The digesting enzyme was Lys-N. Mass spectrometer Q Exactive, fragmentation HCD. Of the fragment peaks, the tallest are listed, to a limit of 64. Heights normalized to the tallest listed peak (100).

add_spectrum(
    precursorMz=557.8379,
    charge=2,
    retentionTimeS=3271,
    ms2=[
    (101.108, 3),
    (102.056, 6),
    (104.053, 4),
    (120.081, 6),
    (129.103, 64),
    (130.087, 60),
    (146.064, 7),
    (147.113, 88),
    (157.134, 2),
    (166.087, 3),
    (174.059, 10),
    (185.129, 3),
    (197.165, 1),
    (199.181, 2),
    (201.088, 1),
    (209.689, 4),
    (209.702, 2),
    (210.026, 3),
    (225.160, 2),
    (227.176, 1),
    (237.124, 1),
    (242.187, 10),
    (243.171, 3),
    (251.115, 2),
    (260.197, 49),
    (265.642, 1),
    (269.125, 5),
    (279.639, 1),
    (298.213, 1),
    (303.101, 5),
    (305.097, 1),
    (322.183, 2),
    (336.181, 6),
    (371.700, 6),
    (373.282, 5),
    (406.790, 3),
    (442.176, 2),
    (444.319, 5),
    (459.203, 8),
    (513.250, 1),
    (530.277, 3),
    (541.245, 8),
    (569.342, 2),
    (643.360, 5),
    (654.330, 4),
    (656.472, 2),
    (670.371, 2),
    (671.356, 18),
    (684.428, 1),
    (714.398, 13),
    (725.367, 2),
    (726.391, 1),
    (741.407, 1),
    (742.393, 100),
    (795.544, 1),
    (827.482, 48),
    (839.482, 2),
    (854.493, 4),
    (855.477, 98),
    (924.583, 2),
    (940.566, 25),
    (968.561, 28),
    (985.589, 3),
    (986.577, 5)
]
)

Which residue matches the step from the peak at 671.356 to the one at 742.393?
With a residue mass of 71.037, alanine (A) matches the gap of 71.037.

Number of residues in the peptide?
9 residues.

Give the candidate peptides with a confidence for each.
1. [+42.0106]-MERVIAILK (confident)

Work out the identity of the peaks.
imm(K): 101.108
imm(E): 102.056
imm(M): 104.053
y1-H2O: 129.103
y1-NH3: 130.087
a1: 146.064
y1: 147.113
internal-IA-CO: 157.134
b1: 174.059
internal-IA: 185.129
internal-IL-CO: 199.181
internal-IL: 227.176
y2-H2O: 242.187
y2-NH3: 243.171
y2: 260.197
b4^2+: 279.639
internal-IAI: 298.213
b2: 303.101
b5^2+: 336.181
b6^2+: 371.700
y3: 373.282
y7^2+: 406.790
b3-NH3: 442.176
y4: 444.319
b3: 459.203
b4-NH3: 541.245
a5: 643.360
b5-NH3: 654.330
y6: 656.472
b5: 671.356
a6: 714.398
b6-NH3: 725.367
b6: 742.393
y7-NH3: 795.544
a7: 827.482
b7: 855.477
y8-NH3: 924.583
a8: 940.566
b8: 968.561

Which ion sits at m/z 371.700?
m/z 371.700 = b6^2+; the first 6 residues (MERVIA), charge 2+.